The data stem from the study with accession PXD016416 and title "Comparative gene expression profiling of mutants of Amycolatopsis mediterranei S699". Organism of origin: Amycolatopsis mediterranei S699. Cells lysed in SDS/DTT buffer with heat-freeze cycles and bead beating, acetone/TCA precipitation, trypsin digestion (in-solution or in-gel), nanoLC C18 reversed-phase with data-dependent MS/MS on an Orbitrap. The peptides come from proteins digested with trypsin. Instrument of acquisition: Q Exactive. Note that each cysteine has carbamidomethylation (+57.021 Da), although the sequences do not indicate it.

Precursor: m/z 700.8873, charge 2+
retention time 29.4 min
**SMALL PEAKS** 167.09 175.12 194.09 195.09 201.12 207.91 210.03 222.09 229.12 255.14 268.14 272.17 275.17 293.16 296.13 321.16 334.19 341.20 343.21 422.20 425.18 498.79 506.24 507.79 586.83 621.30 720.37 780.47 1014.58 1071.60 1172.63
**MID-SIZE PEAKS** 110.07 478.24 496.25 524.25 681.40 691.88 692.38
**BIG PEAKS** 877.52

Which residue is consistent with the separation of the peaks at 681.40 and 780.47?
The match is valine (V): gap 99.07, residue mass 99.07.

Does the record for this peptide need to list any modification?
No modification to report.

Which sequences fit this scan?
EVTGHPVPAAVAPR (0.99)

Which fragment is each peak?
877.52 → y9
496.25 → a5
524.25 → b5
681.40 → y7
110.07 → immonium H
692.38 → precursor-H2O++ isotope
691.88 → precursor-H2O++
506.24 → b5-H2O
296.13 → TGH internal
507.79 → y10++
201.12 → a2
586.83 → y12++
195.09 → GH internal
780.47 → y8
167.09 → GH-CO internal
720.37 → b7
255.14 → y2-NH3
175.12 → y1
272.17 → y2
229.12 → b2
1014.58 → y10
343.21 → y3
1071.60 → y11
621.30 → b6
341.20 → y7++
334.19 → HPV internal

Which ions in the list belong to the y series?
y1, y2, y3, y7, y8, y9, y10, y11 and y12.

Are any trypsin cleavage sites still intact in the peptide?
Zero missed sites.

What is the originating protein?
UDP-glucose 4-epimerase (RAM_12280, A0A9R0U7S7), residues 269 to 282.